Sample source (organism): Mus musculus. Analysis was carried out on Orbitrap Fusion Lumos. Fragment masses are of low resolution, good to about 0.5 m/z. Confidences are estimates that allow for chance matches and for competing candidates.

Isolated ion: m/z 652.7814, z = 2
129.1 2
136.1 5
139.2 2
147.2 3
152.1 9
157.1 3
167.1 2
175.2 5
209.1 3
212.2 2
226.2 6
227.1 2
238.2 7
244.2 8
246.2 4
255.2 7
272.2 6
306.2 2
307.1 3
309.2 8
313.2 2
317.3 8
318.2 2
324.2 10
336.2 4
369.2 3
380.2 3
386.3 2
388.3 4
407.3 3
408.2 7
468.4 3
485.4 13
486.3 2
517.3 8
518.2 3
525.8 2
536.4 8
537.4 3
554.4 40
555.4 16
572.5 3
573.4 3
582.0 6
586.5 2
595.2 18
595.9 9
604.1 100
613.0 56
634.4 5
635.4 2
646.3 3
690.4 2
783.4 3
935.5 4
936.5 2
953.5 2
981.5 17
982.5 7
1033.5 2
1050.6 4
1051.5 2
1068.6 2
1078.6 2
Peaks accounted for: 129.1 = a1, 157.1 = y1-H2O, 175.2 = y1, 226.2 = b2-H3PO4, 255.2 = y2-NH3, 272.2 = y2, 306.2 = b2-H2O, 307.1 = b2-NH3, 324.2 = b2, 369.2 = y3-NH3, 386.3 = y3, 468.4 = b8-H3PO4^2+, 517.3 = y4, 518.2 = y4 isotope, 525.8 = y9-H3PO4^2+, 604.1 = p-H3PO4^2+, 646.3 = y5, 690.4 = b6-H3PO4, 783.4 = y6, 935.5 = b8-H3PO4, 936.5 = b8-H3PO4 isotope, 981.5 = y8, 982.5 = y8 isotope, 1033.5 = b8, 1050.6 = y9-H3PO4, 1051.5 = y9-H3PO4 isotope
Proposed sequence: RS[Phospho]PTHEMNPR (0.98)
Mass error: -0.8 ppm
From protein: Opalin (Opalin, Q7M750)
Protein positions: 89-98
Observed mass: 1303.548 Da
Order taken from the database: R1-S2, P3-T4